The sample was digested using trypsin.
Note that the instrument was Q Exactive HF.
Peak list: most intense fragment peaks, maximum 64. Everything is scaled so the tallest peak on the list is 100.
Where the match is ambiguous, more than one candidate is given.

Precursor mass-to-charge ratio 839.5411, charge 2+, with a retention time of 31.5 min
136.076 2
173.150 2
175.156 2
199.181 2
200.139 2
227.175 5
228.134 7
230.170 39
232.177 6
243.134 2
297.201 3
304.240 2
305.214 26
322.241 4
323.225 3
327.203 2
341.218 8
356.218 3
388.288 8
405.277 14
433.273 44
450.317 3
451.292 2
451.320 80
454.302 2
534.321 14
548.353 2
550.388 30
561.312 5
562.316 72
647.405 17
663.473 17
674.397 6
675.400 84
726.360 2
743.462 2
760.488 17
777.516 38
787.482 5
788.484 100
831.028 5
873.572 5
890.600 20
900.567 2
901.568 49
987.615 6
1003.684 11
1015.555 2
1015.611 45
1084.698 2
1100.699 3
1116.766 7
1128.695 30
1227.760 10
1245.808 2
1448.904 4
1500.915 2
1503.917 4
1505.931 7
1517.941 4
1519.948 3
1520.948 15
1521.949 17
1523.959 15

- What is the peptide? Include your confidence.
  [TMTpro]-QELLINLVK[TMTpro] (0.99)

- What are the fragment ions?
  199.18: int LL-CO
200.14: int IN-CO
227.18: int LL
228.13: int IN
243.13: int EL
305.21: tag ion
327.20: int NLV
341.22: int LIN
356.22: int ELL
405.28: a1
433.27: b1
451.32: y1
454.30: int LLIN
534.32: a2
550.39: y2
562.32: b2
647.41: a3
663.47: y3
675.40: b3
760.49: y4-NH3
777.52: y4
788.48: b4
831.03: prec-NH3++
873.57: y5-NH3
890.60: y5
901.57: b5
987.62: a6
1003.68: y6
1015.61: b6
1100.70: a7
1116.77: y7
1128.70: b7
1227.76: b8
1245.81: y8